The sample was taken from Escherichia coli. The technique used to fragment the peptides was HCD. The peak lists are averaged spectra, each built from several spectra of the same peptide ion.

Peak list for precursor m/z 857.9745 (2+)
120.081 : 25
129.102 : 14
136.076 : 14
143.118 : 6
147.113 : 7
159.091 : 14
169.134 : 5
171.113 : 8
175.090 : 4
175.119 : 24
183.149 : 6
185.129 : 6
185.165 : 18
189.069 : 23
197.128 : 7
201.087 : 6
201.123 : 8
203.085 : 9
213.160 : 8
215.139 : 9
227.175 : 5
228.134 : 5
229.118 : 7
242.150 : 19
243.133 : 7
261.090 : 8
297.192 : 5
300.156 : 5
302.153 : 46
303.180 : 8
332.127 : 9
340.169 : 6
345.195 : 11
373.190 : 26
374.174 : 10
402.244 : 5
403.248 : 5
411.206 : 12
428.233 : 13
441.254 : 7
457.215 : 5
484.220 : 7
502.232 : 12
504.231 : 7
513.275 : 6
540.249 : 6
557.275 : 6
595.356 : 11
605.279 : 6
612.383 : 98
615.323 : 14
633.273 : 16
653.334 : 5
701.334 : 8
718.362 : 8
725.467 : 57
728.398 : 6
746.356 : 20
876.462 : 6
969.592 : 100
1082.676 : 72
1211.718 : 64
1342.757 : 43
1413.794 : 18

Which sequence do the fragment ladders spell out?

From precursor m/z 857.9745 and charge 2+, the neutral mass comes to 1713.934 Da.

y series, C-terminal end first, starting from the mass of water plus a proton (19.018):
y1 175.119: +156.101 = R
y2 303.180: +128.061 = Q
y3 402.244: +99.064 = V
y5 612.383: +210.139 = a gap, perhaps L/I + P
y6 725.467: +113.084 = L/I
y8 969.592: +244.125 = a gap, perhaps F + P, or L/I + M
y9 1082.676: +113.084 = L/I
y10 1211.718: +129.042 = E
y11 1342.757: +131.039 = M
y12 1413.794: +71.037 = A
Last y -> MH+ (whole peptide): 301.15 = an unresolved gap

Beginning at a proton (1.007), read the b ions from the N-terminus:
b2 189.069: +188.062 = a gap, perhaps G + M, or S + T
b3 302.153: +113.084 = L/I
b4 373.190: +71.037 = A
b5 504.231: +131.041 = M
b6 633.273: +129.042 = E
b7 746.356: +113.083 = L/I

What the steps support is {188.062}LAMEL{244.125}L{210.139}VQR; they leave the rest open. L stands for leucine or isoleucine, which have the same mass.

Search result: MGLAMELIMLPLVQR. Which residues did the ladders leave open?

MG weighs 188.062, for the gap of 188.062.
IM weighs 244.125, for the gap of 244.125.
PL weighs 210.137, for the gap of 210.139.
The whole peptide comes to 1713.934 Da, against 1713.934 measured.

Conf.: confident
Annotation: 143.118: internal-GL-CO, 171.113: internal-GL, 175.090: internal-AM-CO, 175.119: y1, 185.129: internal-LA, 185.165: internal-LV-CO, 189.069: b2, 203.085: internal-AM, 213.160: internal-LV, 215.139: internal-EL-CO, 227.175: internal-LI, 228.134: internal-VQ, 242.150: internal-GLA, 243.133: internal-EL, 261.090: internal-ME, 302.153: b3, 303.180: y2, 332.127: internal-AME, 345.195: a4, 373.190: b4, 374.174: internal-MEL, 402.244: y3, 504.231: b5, 595.356: y5-NH3, 605.279: a6, 612.383: y5, 633.273: b6, 718.362: a7, 725.467: y6, 746.356: b7, 969.592: y8, 1082.676: y9, 1211.718: y10, 1342.757: y11, 1413.794: y12